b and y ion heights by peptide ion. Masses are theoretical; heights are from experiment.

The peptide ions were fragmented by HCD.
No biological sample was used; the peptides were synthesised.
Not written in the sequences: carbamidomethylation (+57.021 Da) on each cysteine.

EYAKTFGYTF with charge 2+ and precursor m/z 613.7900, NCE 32
166.09	100	y1
267.13	78	y2
293.11	9	b2
364.15	2	b3
492.25	2	b4
531.25	5	b9(2+)
593.29	4	b5
634.29	1	y5
735.33	2	y6
740.36	2	b6
797.38	9	b7
863.43	11	y7
934.47	18	y8
960.45	9	b8
1061.49	4	b9
1097.53	2	y9

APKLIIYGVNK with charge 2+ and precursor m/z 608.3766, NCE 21
147.11	6	y1
169.10	11	b2
261.16	14	y2
297.19	22	b3
360.22	2	y3
410.28	31	b4
417.25	14	y4
523.36	25	b5
524.33	100	y9(2+)
535.32	1	b10(2+)
572.86	39	y10(2+)
580.31	20	y5
636.44	17	b6
693.39	29	y6
799.51	10	b7
806.48	39	y7
856.53	2	b8
919.56	36	y8
955.60	10	b9
1047.66	15	y9
1069.64	4	b10

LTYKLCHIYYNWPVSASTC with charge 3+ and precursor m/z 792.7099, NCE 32
179.05	100	y1
215.14	10	b2
280.10	47	y2
367.13	10	y3
458.74	5	b7(2+)
515.28	3	b8(2+)
525.20	3	y5
596.81	3	b9(2+)
619.38	3	b5
678.34	10	b10(2+)
721.32	8	y7
735.37	25	b11(2+)
779.41	3	b6
828.41	31	b12(2+)
916.47	12	b7
926.47	4	b14(2+)
1029.56	10	b8
1192.62	4	b9
1469.72	3	b11

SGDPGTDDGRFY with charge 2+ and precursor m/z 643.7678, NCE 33
145.06	13	b2
182.08	7	y1
260.09	17	b3
329.15	3	y2
357.14	2	b4
414.16	3	b5
437.19	1	y7(2+)
485.25	1	y3
514.23	100	y9(2+)
515.21	4	b6
542.27	29	y4
571.74	3	y10(2+)
657.30	28	y5
772.33	29	y6
873.37	26	y7
930.40	54	y8
958.39	2	b10
1027.45	32	y9
1142.47	1	y10

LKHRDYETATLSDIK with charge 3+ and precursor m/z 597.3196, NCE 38
147.11	100	y1
242.19	24	b2
260.20	100	y2
325.69	8	b5(2+)
338.70	2	y6(2+)
375.22	14	y3
379.25	2	b3
407.22	6	b6(2+)
462.26	33	y4
471.74	14	b7(2+)
522.27	14	b8(2+)
535.35	2	b4
557.79	22	b9(2+)
575.34	16	y5
608.31	21	b10(2+)
650.37	10	b5
664.85	4	b11(2+)
676.39	30	y6
706.36	2	y12(2+)
747.42	10	y7
765.88	6	b13(2+)
774.89	19	y13(2+)
813.44	5	b6
838.93	5	y14(2+)
848.47	9	y8
942.48	11	b7
977.51	2	y9
1043.53	2	b8
1114.56	4	b9
1140.58	1	y10
1215.61	2	b10
1255.61	2	y11
1530.75	3	b13